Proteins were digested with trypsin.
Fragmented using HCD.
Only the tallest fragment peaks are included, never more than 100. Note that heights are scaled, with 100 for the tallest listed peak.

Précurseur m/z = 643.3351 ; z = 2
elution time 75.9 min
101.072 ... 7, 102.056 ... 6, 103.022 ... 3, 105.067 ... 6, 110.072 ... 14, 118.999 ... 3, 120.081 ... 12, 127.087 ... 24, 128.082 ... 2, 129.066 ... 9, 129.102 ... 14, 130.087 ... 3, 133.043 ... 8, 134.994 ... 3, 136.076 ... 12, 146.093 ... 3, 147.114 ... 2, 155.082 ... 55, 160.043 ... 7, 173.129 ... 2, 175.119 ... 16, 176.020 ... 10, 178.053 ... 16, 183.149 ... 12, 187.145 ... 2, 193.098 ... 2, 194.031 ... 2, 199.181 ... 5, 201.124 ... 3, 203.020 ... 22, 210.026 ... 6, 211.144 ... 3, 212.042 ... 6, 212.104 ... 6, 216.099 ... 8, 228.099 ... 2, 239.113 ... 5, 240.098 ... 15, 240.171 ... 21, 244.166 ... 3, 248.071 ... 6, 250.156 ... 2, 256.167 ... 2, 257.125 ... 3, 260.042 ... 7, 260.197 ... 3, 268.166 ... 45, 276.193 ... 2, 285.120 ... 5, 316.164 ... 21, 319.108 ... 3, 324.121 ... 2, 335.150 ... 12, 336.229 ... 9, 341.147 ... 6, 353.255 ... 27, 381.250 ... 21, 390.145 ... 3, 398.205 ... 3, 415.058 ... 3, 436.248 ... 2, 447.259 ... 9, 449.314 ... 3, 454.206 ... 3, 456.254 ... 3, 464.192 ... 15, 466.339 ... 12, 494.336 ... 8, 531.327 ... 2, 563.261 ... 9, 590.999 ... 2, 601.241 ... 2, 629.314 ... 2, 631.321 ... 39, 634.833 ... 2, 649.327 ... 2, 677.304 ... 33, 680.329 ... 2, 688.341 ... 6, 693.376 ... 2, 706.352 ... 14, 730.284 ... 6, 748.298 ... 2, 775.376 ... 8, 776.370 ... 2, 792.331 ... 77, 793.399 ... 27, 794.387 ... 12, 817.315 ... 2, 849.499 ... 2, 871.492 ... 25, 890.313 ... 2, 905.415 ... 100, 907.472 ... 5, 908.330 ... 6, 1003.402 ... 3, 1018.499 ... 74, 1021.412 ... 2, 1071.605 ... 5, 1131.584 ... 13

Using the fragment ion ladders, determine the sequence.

Precursor (2+) at m/z 643.3351: neutral mass 1284.656 Da.

Here is the y series, read from the C-terminus and starting from water plus a proton (19.018):
y1 175.119: +156.101 = R
y2 335.150: +160.031 = C(+57.02)
y3 464.192: +129.042 = E
y4 563.261: +99.069 = V
y5 677.304: +114.043 = N
y6 792.331: +115.027 = D
y7 905.415: +113.084 = L/I
y8 1018.499: +113.084 = L/I
y9 1131.584: +113.085 = L/I
Remainder from the last y ion to MH+: 154.08 = a mass that would fit G + P

Start at 1.007 (a proton) and follow the b series from the N-terminus:
b2 155.082: +154.075 = a mass that would fit G + P
b3 268.166: +113.084 = L/I
b4 381.250: +113.084 = L/I
b5 494.336: +113.086 = L/I

Together the steps give [154.075]LLLDNVEC[+57.0215]R, with each open stretch written as its mass. Read L as L or I.

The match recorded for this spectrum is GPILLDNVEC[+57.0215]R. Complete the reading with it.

GP accounts for the 154.075 gap (calc. 154.074).
Calculated mass 1284.650 Da; observed 1284.656 Da.

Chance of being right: 0.99
Annotation: [(102.056, "imm. E"), (127.087, "a_2"), (133.043, "imm. C(cam)"), (155.082, "b_2"), (175.119, "y_1"), (183.149, "internal PI-28"), (211.144, "internal PI"), (240.171, "a_3"), (250.156, "b_3-18"), (268.166, "b_3"), (335.150, "y_2"), (353.255, "a_4"), (381.250, "b_4"), (464.192, "y_3"), (466.339, "a_5"), (494.336, "b_5"), (563.261, "y_4"), (677.304, "y_5"), (792.331, "y_6"), (905.415, "y_7"), (1018.499, "y_8"), (1131.584, "y_9")]